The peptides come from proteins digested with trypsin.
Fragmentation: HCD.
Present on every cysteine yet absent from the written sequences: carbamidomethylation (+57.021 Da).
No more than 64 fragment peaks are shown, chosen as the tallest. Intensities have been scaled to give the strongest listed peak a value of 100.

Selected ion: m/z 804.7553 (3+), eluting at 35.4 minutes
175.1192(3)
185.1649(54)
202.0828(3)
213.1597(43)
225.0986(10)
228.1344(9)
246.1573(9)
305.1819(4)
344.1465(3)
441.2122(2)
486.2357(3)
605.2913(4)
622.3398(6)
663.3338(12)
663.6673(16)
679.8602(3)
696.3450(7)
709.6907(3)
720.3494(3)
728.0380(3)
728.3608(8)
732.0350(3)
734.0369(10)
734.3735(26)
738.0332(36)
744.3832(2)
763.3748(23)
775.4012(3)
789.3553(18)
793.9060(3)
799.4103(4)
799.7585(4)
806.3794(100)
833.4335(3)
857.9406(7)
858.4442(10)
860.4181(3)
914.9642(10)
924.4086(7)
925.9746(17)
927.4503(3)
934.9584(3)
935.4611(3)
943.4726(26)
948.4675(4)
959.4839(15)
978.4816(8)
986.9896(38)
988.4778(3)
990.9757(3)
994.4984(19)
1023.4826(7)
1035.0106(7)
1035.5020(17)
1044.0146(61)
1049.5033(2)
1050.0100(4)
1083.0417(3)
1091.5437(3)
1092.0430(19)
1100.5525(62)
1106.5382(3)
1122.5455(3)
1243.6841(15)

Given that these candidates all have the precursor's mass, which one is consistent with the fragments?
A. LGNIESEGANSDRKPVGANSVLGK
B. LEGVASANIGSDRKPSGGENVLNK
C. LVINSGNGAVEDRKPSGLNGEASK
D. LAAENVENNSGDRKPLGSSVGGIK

Selected: C, LVINSGNGAVEDRKPSGLNGEASK.

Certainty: very strong, 99%
Matched peaks:
ion	m/z
y22(2+)	1100.5525
y21(2+)	1044.0146
a2	185.1649
b2	213.1597
y20(2+)	986.9896
y22(3+) M+1	734.3735
y19(2+)	943.4726
y22-NH3(2+)	1092.0430
y21-NH3(2+)	1035.5020
y12	1243.6841
y10	959.4839
b13(2+)	663.3338
y22(3+)	734.0369
y17(2+) M+1	858.4442
y18(2+)	914.9642
internal IN	228.1344
y20-NH3(2+)	978.4816
y21-H2O(2+)	1035.0106
y21(3+)	696.3450
y17(2+)	857.9406
y12(2+)	622.3398
y3	305.1819
y6	605.2913
y15(2+)	793.9060
y13(2+)	679.8602
y19-NH3(2+) M+1	935.4611
y8	775.4012
y22-H2O(2+)	1091.5437
internal VED	344.1465
y19-NH3(2+)	934.9584
internal NS	202.0828
y14(2+)	744.3832